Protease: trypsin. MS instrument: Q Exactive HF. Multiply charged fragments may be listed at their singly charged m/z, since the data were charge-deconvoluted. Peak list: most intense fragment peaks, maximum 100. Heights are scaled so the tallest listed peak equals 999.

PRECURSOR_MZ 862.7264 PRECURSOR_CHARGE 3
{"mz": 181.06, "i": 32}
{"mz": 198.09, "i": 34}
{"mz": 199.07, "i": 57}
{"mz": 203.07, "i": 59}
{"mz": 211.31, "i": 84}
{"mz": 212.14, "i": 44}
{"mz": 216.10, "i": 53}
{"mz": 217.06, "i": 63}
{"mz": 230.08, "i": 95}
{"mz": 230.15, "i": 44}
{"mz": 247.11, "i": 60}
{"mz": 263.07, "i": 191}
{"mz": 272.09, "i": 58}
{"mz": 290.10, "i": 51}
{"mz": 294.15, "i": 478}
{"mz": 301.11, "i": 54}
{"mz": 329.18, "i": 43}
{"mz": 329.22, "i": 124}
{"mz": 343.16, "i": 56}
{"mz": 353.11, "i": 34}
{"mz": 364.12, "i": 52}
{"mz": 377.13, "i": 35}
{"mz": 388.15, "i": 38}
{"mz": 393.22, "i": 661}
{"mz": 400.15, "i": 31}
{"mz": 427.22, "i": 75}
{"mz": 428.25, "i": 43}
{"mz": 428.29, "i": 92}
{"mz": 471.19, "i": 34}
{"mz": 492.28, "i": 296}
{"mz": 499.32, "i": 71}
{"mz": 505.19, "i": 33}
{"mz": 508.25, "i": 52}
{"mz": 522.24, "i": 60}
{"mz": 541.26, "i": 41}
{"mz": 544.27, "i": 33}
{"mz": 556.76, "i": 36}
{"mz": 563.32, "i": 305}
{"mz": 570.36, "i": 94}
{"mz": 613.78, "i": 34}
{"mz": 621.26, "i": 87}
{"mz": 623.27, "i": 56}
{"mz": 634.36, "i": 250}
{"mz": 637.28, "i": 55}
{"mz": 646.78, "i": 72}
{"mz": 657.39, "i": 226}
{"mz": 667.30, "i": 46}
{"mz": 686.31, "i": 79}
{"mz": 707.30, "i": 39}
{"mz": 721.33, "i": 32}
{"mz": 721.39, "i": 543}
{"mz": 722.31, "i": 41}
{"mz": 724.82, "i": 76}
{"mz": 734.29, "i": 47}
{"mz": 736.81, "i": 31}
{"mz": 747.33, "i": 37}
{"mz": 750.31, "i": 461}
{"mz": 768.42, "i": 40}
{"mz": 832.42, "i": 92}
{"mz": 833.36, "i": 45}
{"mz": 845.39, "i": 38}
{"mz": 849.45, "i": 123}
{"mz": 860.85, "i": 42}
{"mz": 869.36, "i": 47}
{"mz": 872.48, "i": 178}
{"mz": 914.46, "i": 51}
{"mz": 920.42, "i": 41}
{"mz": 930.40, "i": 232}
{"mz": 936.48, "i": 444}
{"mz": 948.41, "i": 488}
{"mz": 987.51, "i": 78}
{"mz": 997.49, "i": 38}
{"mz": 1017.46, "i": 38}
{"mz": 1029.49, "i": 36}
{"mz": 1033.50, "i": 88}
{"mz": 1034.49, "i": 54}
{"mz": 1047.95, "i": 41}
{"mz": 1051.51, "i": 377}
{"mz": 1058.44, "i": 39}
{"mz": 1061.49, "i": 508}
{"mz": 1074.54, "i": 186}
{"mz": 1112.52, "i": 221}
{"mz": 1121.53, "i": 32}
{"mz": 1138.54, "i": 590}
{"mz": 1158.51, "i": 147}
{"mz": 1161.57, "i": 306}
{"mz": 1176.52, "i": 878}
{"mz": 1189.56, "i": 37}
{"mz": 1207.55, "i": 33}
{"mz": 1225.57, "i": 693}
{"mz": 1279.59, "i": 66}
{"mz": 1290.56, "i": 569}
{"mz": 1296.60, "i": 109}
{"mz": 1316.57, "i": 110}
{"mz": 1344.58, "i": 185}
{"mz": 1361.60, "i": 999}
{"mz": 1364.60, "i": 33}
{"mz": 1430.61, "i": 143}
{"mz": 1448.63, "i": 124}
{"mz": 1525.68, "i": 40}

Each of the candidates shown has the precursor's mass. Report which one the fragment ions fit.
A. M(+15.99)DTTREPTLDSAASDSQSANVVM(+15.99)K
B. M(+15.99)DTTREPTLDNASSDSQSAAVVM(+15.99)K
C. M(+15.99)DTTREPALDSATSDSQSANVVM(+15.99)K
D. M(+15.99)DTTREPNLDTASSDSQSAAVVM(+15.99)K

B (M(+15.99)DTTREPTLDNASSDSQSAAVVM(+15.99)K). How many b and y ions does each candidate match? 12 for A, 26 for B, 9 for C and 23 for D.

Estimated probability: 99%
Fragment annotation:
198.09,SQ-H2O internal
199.07,b2-CH4SO
203.07,SD internal
216.10,SQ internal
230.08,DN internal
230.15,y2-CH4SO
247.11,VM(+15.99) internal
263.07,b2
272.09,SSD-H2O internal
290.10,SSD internal
294.15,y2
301.11,DNA internal
329.18,SAAV internal
329.22,y3-CH4SO
343.16,LDN internal
364.12,b3
377.13,SSDS internal
388.15,DNAS internal
393.22,y3
427.22,PTLD internal
428.29,y4-CH4SO
492.28,y4
499.32,y5-CH4SO
522.24,b9-H2O++
541.26,PTLDN internal
563.32,y5
570.36,y6-CH4SO
621.26,b5
634.36,y6
637.28,b11-NH3++
657.39,y7-CH4SO
686.31,b6-CH4SO
721.39,y7
722.31,a6
724.82,b13++
750.31,b6
832.42,y8-NH3
849.45,y8
860.85,b16-NH3++
869.36,b16++
872.48,y9-CH4SO
930.40,b8-H2O
936.48,y9
948.41,b8
987.51,y10-CH4SO
997.49,b9-CH4SO
1033.50,y10-H2O
1034.49,y10-NH3
1047.95,b20++
1051.51,y10
1061.49,b9
1074.54,y11-CH4SO
1112.52,b10-CH4SO
1138.54,y11
1158.51,b10-H2O
1161.57,y12-CH4SO
1176.52,b10
1207.55,y12-H2O
1225.57,y12
1279.59,y13-NH3
1290.56,b11
1296.60,y13
1344.58,b12-NH3
1361.60,b12
1430.61,b13-H2O
1448.63,b13
1525.68,y15